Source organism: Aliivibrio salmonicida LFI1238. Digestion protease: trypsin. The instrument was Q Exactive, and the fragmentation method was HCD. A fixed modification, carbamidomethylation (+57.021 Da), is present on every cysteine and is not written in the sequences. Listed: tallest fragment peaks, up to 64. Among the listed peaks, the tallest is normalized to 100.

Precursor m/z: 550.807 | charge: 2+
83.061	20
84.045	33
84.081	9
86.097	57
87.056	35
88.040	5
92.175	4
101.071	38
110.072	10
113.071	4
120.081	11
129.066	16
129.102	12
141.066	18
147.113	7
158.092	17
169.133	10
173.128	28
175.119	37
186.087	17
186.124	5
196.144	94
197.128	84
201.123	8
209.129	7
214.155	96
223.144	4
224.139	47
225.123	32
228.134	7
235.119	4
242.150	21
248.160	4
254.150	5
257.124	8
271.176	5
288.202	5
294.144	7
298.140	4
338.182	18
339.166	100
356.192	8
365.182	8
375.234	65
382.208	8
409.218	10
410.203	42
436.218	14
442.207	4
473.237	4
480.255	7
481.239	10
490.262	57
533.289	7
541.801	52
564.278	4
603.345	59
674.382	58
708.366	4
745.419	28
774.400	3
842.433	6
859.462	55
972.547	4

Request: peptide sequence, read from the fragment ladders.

Precursor m/z 550.807 at 2+ works out to 1099.599 Da neutral mass.

From a start of water plus a proton (19.018), the y ions read from the C-terminal end:
y1 175.119: +156.101 = R
y2 288.202: +113.083 = L/I
y3 375.234: +87.032 = S
y4 490.262: +115.028 = D
y5 603.345: +113.083 = L/I
y6 674.382: +71.037 = A
y7 745.419: +71.037 = A
y8 859.462: +114.043 = N
y9 972.547: +113.085 = L/I
Subtract the last y ion from the whole peptide (MH+): 128.06 = Q

Here is the b series, read from the N-terminus and starting from a proton (1.007):
b2 242.150: +241.143 = a gap that fits L/I + Q (order open)
b3 356.192: +114.042 = N

With a calculated mass of 1099.599 Da, QLNAAIDSLR is the matched peptide. Note that the steps do not separate L from I.

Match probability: 0.99
Marked peaks: 175.119 -> y1, 288.202 -> y2, 375.234 -> y3, 490.262 -> y4, 603.345 -> y5, 674.382 -> y6, 745.419 -> y7, 859.462 -> y8, 972.547 -> y9, 242.150 -> b2, 356.192 -> b3, 158.092 -> y1-NH3, 271.176 -> y2-NH3, 473.237 -> y4-NH3, 842.433 -> y8-NH3, 224.139 -> b2-H2O, 225.123 -> b2-NH3, 338.182 -> b3-H2O, 339.166 -> b3-NH3, 409.218 -> b4-H2O, 410.203 -> b4-NH3, 480.255 -> b5-H2O, 481.239 -> b5-NH3, 708.366 -> b7-H2O, 101.071 -> a1, 214.155 -> a2, 541.801 -> precursor-H2O++, 173.128 -> int. SL-CO, 186.087 -> int. NA, 201.123 -> int. SL, 228.134 -> int. LN, 257.124 -> int. NAA, 84.045 -> Q-NH3 immonium, 86.097 -> L/I immonium, 87.056 -> N immonium, 88.040 -> D immonium